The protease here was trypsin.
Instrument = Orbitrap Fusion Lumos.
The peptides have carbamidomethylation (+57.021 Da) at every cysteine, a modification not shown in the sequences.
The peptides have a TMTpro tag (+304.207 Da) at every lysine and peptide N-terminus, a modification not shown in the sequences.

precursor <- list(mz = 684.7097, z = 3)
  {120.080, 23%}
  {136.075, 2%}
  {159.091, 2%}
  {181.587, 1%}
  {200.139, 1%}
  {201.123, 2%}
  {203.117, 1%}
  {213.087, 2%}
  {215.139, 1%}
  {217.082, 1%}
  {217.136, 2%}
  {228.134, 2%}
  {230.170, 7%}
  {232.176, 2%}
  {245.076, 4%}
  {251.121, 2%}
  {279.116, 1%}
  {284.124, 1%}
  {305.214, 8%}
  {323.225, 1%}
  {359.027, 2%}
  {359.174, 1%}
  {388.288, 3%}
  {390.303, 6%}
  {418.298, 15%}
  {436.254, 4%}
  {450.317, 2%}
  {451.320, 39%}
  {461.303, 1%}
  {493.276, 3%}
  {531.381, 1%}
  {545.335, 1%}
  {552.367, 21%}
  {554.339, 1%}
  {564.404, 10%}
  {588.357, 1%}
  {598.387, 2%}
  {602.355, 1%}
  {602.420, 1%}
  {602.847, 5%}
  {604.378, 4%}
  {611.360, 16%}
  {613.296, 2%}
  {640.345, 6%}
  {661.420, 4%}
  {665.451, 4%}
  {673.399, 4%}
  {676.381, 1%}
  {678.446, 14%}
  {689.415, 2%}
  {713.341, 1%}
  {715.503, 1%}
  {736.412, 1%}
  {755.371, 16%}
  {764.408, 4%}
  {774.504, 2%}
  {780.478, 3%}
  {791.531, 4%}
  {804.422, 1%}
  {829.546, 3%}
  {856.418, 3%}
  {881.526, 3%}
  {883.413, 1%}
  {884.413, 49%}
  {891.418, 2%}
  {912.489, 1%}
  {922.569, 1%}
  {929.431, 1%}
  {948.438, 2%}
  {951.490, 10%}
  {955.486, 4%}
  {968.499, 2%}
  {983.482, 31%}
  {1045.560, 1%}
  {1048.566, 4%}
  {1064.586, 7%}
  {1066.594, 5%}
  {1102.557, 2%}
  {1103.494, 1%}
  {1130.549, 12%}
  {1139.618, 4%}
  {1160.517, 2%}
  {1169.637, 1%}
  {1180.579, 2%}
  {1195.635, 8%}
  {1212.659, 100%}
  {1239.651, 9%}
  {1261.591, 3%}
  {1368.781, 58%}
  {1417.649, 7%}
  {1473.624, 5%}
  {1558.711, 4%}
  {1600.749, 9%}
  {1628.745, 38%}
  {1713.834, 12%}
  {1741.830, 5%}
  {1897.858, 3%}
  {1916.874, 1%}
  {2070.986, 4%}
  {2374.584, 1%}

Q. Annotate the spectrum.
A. F immonium = 120.08, intact tag = 305.21, int(MIN) = 359.17, b1 = 436.25, y1 = 451.32, b2 = 493.28, y2 = 564.40, b3 = 640.35, y3-NH3 = 661.42, y3 = 678.45, b4 = 755.37, y4-NH3 = 774.50, y4 = 791.53, a5 = 856.42, b5 = 884.41, y5 = 922.57, a6 = 955.49, b6 = 983.48, a7 = 1102.56, b7 = 1130.55, b8 = 1261.59

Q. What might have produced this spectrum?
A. MGFDEVFMINLK (confidence 99%)

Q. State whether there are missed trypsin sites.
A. The peptide contains none.

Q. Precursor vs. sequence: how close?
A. Referenced to the computed m/z of 684.7100, the error is -0.4 ppm.

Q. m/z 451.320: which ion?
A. The m/z 451.320 peak is y1, meaning the last residue (K), charge 1+.